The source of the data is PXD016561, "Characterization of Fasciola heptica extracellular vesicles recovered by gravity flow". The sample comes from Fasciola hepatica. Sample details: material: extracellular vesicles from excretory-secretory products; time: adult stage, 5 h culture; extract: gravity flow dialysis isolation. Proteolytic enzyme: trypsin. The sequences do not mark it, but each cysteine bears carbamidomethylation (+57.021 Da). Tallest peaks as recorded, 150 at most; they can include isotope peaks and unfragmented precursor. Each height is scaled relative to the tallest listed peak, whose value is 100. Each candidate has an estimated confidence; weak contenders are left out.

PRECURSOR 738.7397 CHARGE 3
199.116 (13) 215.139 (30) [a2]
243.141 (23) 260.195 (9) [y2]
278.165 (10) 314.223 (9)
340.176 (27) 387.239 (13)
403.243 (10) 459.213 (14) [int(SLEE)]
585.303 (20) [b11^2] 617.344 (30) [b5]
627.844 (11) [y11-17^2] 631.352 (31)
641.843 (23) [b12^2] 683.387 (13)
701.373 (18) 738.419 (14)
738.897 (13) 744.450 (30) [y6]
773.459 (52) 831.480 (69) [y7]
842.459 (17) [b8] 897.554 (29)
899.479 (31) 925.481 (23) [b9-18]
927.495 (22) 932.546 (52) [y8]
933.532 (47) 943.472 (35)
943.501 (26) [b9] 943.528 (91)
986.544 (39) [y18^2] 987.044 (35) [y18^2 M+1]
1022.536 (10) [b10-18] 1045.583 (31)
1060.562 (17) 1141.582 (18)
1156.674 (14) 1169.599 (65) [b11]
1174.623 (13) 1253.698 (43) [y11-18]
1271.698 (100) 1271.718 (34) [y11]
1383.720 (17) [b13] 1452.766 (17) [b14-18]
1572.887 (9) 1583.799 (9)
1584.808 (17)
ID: LEFARPAGTPELTSLEEIIK, probability 90%
Molecular formula: C100H164N24O32 | Precursor error: +1.3 ppm | Bond coverage: 9 of 19 | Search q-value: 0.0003 | From protein: Malic enzyme (D915_004108, A0A4E0RCT2) | Location: 372-391 | Taxon: Fasciola hepatica